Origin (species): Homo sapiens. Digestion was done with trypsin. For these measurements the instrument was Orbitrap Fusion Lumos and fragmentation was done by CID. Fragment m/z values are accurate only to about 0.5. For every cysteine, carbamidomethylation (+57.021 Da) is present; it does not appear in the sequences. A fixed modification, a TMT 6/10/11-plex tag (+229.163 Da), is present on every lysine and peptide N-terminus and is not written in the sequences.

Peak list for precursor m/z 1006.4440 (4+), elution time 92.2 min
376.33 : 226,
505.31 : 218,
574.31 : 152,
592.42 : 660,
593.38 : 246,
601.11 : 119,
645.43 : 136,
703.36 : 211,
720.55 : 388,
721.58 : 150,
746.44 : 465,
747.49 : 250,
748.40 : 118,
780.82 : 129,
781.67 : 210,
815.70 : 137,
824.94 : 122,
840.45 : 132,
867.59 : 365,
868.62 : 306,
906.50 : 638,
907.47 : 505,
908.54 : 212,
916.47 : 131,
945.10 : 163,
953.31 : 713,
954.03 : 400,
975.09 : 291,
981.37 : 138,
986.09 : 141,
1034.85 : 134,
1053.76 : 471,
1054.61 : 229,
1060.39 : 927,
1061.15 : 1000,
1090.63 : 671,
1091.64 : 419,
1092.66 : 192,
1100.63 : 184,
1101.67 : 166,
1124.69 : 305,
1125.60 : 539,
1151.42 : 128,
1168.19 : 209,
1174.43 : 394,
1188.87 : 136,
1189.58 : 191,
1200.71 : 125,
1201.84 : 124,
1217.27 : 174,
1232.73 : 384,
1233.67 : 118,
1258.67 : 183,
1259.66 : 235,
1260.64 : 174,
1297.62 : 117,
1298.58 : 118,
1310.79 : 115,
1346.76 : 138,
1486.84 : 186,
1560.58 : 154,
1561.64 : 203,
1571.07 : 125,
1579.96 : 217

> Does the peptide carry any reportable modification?
No reportable modification.

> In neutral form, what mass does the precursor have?
4021.747 Da; that is (m/z − 1.00728) times 4.

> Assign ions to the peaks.
* 376.33 = y1 +K
* 505.31 = y2 +E
* 592.42 = y3 +S
* 720.55 = y4 +Q
* 867.59 = y5 +F
* 1053.76 = y7 +GE
* 1200.71 = y8 +F
* 601.11 = y8^2
* 1060.39 = y16^2
* 1124.69 = y17^2 +E
* 1188.87 = y18^2 +Q
* 574.31 = b3 +SQE
* 645.43 = b4 +A
* 746.44 = b5 +T
* 906.50 = b6 +C
* 1090.63 = b8 +PS
* 1258.67 = b10 +PA
* 953.31 = b17^2
* 593.38 = y3 M+1
* 721.58 = y4 M+1
* 747.49 = b5 M+1
* 1054.61 = y7 M+1
* 1091.64 = b8 M+1

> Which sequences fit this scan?
SQEATCPSPASSGASQETPNECSDDFGEFQSEK [very strong]

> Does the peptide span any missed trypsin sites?
No missed sites.